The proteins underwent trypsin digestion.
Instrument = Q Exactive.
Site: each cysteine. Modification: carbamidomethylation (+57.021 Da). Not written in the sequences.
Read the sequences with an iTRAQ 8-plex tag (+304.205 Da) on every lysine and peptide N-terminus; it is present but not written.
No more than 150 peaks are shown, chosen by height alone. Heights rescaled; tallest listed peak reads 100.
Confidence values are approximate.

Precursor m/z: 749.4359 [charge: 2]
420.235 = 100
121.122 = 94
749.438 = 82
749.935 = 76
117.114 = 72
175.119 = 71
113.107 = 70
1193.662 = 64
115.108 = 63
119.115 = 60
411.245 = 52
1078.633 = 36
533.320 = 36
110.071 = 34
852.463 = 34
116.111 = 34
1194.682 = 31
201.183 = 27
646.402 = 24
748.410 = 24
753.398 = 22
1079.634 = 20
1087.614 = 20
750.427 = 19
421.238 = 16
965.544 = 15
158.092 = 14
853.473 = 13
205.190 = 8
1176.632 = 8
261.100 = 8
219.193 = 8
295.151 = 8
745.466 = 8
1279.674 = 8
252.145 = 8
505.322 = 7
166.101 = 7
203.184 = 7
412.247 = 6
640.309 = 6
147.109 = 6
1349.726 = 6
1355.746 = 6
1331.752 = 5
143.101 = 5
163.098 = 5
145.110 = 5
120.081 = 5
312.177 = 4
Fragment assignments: 110.071 (imm. H), 113.107 (tag reporter), 115.108 (tag reporter), 116.111 (tag reporter), 117.114 (tag reporter), 119.115 (tag reporter), 121.122 (tag reporter), 158.092 (y1-NH3), 175.119 (y1), 295.151 (y2-NH3), 312.177 (y2), 411.245 (y3), 412.247 (y3 iso1), 420.235 (b1), 421.238 (b1 iso1), 505.322 (a2), 533.320 (b2), 640.309 (y5), 646.402 (b3), 745.466 (b4), 749.438 (precursor²⁺), 749.935 (precursor²⁺ iso1), 753.398 (y6), 852.463 (y7), 853.473 (y7 iso1), 965.544 (y8), 1078.633 (y9), 1079.634 (y9 iso1), 1087.614 (b7)
Best hit: DLIVLNDVHR [confident, 99%]
Mods: only the fixed ones
Molecular formula: C59[13C]7H112N19[15N]O19
Calculated mass: 1496.8618 Da
Precursor error: -3.0 ppm
Share of listed intensity explained: 80%
Bonds covered: 8 of 9
Source protein: Aminopeptidase (G8FZR0)
Location: 420-429
Organism: Ctenopharyngodon idella
Measured neutral mass: 1496.857 Da
Residues the ladder does not order: N6-D7